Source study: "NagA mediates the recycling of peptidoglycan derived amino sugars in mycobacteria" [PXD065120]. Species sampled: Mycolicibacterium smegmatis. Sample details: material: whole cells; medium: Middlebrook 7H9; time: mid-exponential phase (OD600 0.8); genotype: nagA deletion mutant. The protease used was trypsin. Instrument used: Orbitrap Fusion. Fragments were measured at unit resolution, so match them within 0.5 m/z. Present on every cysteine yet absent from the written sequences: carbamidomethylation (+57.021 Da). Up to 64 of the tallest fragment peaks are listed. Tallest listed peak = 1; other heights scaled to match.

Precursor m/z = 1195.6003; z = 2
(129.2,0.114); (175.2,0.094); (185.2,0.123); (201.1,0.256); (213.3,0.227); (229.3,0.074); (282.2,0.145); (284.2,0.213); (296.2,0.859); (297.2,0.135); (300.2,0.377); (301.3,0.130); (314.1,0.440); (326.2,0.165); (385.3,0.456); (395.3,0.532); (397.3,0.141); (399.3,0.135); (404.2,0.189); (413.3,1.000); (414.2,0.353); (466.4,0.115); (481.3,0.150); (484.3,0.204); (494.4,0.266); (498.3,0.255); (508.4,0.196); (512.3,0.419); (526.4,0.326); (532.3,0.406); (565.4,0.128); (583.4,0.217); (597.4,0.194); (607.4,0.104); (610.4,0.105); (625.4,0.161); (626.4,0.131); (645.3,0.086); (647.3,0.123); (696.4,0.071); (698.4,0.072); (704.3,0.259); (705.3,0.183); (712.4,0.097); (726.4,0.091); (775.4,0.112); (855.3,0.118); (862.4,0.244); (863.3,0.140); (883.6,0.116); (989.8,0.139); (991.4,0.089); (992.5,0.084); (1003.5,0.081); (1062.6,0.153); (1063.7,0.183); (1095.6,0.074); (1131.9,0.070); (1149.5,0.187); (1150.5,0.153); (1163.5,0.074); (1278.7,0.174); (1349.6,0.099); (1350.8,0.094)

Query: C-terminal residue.
K, lysine.

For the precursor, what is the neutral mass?
2389.186 Da. Working: subtract the proton mass 1.00728 from the m/z, then multiply by 2.

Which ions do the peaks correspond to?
[(404.2, "y4"), (532.3, "y5 +K"), (647.3, "y6 +D"), (704.3, "y7 +G"), (775.4, "y8 +A"), (862.4, "y9 +S"), (991.4, "y10 +E"), (1062.6, "y11 +A"), (1149.5, "y12 +S"), (1278.7, "y13 +E"), (1349.6, "y14 +A"), (883.6, "y18²⁺"), (201.1, "b2 +IS"), (314.1, "b3 +L"), (413.3, "b4 +V"), (526.4, "b5 +L"), (625.4, "b6 +V"), (696.4, "b7 +A"), (296.2, "b3-H2O"), (395.3, "b4-H2O"), (508.4, "b5-H2O"), (607.4, "b6-H2O"), (385.3, "a4"), (498.3, "a5"), (597.4, "a6"), (414.2, "b4 iso1"), (863.3, "y9 iso1"), (1150.5, "y12 iso1"), (1350.8, "y14 iso1")]

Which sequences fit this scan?
ISLVLVAEESAESAESAGDKGAEK
Chance of being right: 99%

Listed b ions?
b2, b3, b4, b5, b6 and b7.